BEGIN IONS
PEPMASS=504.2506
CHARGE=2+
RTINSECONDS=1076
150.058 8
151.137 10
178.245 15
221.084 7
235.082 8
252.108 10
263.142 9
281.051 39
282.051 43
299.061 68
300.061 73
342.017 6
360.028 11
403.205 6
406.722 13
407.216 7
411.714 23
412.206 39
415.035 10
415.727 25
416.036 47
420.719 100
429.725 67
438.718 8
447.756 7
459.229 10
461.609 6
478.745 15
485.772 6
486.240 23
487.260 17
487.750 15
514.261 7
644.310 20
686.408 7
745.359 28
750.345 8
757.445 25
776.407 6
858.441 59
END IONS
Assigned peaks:
150.058 → y1
263.142 → y2
420.719 → b8-H2O 2+
429.725 → b8 2+
459.229 → b4
644.310 → b6
745.359 → b7
750.345 → y7
858.441 → b8
Ranking:
  TRSNGQTIM | almost certain
Calculated monoisotopic mass: 1006.4866 Da
Matched intensity: 34%
Bonds covered: 5 of 8
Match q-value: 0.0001
Protein match: Rho guanine nucleotide exchange factor 6 (ARHGEF6, Q15052)
Location: 701-709
Species: Homo sapiens
Precursor neutral mass: 1006.487 Da

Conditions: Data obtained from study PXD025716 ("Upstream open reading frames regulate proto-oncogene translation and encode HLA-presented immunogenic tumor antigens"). Organism of origin: Homo sapiens. The samples were not digested with a protease. The technique used to fragment the peptides was CID.